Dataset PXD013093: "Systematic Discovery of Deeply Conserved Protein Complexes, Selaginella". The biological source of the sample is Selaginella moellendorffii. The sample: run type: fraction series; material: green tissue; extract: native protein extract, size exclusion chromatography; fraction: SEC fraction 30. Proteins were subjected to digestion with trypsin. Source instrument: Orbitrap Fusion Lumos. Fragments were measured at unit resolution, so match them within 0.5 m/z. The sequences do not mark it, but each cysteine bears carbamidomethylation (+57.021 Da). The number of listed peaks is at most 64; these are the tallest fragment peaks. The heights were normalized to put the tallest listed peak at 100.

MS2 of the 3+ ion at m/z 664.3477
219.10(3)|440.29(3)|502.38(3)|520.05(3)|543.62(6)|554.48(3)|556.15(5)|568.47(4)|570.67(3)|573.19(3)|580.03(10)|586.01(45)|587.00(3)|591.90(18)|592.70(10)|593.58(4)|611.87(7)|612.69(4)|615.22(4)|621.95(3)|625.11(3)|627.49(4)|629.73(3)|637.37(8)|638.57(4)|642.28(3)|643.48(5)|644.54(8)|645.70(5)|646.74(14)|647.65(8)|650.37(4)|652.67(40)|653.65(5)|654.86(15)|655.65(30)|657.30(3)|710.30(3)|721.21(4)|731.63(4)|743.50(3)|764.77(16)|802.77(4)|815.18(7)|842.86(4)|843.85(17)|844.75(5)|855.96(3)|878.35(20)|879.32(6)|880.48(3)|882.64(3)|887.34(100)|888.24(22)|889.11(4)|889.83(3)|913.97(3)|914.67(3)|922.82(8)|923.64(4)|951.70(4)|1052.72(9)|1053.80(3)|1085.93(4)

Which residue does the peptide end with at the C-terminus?
Lysine (K)

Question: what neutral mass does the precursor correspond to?
Taking the proton mass 1.00728 off the m/z and then multiplying by 3 gives 1990.021 Da.

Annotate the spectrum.
520.05	y10^2+
568.47	y11^2+
611.87	y12^2+
764.77	y15^2+
815.18	y16^2+
843.85	y17^2+
887.34	y18^2+
591.90	y18^3+
219.10	b2
878.35	y18-H2O^2+ or y18-NH3^2+
922.82	y19^2+ or b19^2+

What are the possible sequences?
FASGTSM(ox)ASPHVAGLSTLLK (0.99)

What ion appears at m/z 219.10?
m/z 219.10 is b2: the first 2 residues (FA), charge 1+.

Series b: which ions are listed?
b2.

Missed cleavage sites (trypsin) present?
None.